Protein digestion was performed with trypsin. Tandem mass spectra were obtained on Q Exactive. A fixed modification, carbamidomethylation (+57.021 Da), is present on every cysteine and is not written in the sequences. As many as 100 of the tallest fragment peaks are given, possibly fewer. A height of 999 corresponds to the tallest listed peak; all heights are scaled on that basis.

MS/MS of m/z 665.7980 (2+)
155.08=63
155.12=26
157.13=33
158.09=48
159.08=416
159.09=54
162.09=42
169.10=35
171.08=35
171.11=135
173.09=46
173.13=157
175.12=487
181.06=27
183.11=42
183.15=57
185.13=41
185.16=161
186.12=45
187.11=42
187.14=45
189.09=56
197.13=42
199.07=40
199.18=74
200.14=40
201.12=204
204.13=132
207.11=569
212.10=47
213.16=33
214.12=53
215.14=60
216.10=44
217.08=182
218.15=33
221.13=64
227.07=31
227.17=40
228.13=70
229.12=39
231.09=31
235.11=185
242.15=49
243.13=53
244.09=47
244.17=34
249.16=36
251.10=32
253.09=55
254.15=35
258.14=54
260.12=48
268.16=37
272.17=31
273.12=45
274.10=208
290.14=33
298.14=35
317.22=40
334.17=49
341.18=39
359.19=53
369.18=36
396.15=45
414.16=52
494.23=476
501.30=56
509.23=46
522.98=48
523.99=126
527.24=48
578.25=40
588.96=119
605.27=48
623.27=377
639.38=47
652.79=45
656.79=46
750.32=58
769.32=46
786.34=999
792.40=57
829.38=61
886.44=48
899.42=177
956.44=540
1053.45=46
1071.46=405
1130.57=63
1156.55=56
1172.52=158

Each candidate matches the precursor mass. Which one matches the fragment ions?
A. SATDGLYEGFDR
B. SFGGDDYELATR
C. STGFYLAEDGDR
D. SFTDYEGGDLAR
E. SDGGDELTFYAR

A: SATDGLYEGFDR.

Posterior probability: 99%
Peak labels:
155.08 AT-18 internal
158.09 y_1-17
159.08 b_2
171.11 GL internal
173.09 AT internal
175.12 y_1
189.09 TD-28 internal
199.07 TD-18 internal
217.08 TD internal
260.12 b_3
273.12 y_2-17
274.10 TDG internal
290.14 y_2
334.17 GLY internal
414.16 b_5-18
494.23 y_4
527.24 b_6-18
578.25 y_10-17(2+)
605.27 y_5-18
623.27 y_5
656.79 prec-18(2+)
769.32 y_6-17
786.34 y_6
899.42 y_7
956.44 y_8
1053.45 y_9-18
1071.46 y_9
1172.52 y_10